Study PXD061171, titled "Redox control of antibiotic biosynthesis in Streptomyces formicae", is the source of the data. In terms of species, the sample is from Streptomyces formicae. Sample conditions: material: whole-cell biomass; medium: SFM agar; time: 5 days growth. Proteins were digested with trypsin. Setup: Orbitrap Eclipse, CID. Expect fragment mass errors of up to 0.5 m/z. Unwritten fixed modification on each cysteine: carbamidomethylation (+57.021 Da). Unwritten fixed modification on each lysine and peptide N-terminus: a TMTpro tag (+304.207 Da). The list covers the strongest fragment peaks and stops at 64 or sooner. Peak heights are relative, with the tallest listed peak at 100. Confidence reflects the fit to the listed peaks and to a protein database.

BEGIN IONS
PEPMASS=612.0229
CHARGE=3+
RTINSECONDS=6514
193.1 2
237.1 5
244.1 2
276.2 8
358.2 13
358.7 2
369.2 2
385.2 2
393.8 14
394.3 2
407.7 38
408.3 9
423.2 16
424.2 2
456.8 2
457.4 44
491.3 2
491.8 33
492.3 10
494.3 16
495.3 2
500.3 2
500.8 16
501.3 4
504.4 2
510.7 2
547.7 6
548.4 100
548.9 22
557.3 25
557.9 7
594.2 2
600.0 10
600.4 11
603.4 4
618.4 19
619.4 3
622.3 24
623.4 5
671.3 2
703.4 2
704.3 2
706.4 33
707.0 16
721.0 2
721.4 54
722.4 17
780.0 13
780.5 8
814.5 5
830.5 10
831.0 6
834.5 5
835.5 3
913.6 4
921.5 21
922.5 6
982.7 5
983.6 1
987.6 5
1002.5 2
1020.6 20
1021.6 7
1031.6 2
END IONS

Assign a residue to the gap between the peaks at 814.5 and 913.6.
The two peaks differ by 99.1; this matches valine (V), residue mass 99.1.

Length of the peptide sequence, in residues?
It contains 15 residues.

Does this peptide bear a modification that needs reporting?
None to report.

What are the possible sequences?
GAANPVVSLVQAFTR
Probability: 99%

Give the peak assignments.
y2 at 276.2; b6++ at 407.7; y3 at 423.2; y3 isotope at 424.2; b7++ at 457.4; b8-H2O++ at 491.8; y4 at 494.3; y4 isotope at 495.3; b8++ at 500.8; b3 at 504.4; b9-H2O++ at 548.4; b9++ at 557.3; y11-H2O++ at 600.0; b4 at 618.4; b4 isotope at 619.4; y5 at 622.3; y5 isotope at 623.4; y6-H2O at 703.4; y6-NH3 at 704.3; b12++ at 706.4; y6 at 721.4; y6 isotope at 722.4; b13++ at 780.0; b6 at 814.5; b14++ at 830.5; y7 at 834.5; y7 isotope at 835.5; b7 at 913.6; y8 at 921.5; y8 isotope at 922.5; b8-H2O at 982.7; y9 at 1020.6; y9 isotope at 1021.6

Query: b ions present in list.
b3, b4, b6, b7, b8, b9, b12, b13 and b14.

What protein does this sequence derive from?
3-carboxy-cis,cis-muconate cycloisomerase (KY5_6723, A0A291QJ53), residues 80 to 94.